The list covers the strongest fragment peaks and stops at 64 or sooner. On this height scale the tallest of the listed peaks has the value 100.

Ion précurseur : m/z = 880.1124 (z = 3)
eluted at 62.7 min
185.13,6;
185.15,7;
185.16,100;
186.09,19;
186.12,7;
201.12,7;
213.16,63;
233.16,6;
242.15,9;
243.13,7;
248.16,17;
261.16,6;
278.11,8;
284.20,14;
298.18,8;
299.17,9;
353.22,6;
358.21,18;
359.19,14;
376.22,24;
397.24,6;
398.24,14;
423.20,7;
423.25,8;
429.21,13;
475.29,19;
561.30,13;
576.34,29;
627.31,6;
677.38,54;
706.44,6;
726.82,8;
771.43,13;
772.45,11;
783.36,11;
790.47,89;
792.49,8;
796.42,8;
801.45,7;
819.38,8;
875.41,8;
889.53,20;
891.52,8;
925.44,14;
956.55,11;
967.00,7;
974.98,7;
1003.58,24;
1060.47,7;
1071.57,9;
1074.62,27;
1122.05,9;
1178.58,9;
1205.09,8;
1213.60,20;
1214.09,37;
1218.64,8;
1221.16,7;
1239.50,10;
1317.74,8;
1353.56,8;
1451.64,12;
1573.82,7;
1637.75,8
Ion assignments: 185.13 = int. IA, 185.16 = a2, 186.09 = int. AN, 201.12 = int. TV, 213.16 = b2, 243.13 = int. EL, 248.16 = y2, 278.11 = int. NY, 284.20 = b3, 299.17 = int. IAN, 358.21 = y3-H2O, 359.19 = y3-NH3, 376.22 = y3, 398.24 = b4, 475.29 = y4, 561.30 = b5, 576.34 = y5, 677.38 = y6, 772.45 = y7-H2O, 790.47 = y7, 819.38 = b7, 875.41 = b15 2+, 889.53 = y8, 1003.58 = y9, 1074.62 = y10, 1205.09 = y21-NH3 2+, 1213.60 = y21 2+, 1214.09 = y21 2+ M+1, 1451.64 = b12
Possible peptides:
1. VIANYEEMDKEELANVLTTVQTK (0.99)
Mods: none
Elemental formula: C114H188N28O41S
Theoretical neutral mass: 2637.3207 Da
Precursor mass error: -2.0 ppm
Explained intensity: 71%
Cleavages seen: 15 of 22
Protein's organism: Diaphorina citri

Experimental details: Organism: Diaphorina citri. Digestion protease: trypsin. Note that the instrument was Q Exactive.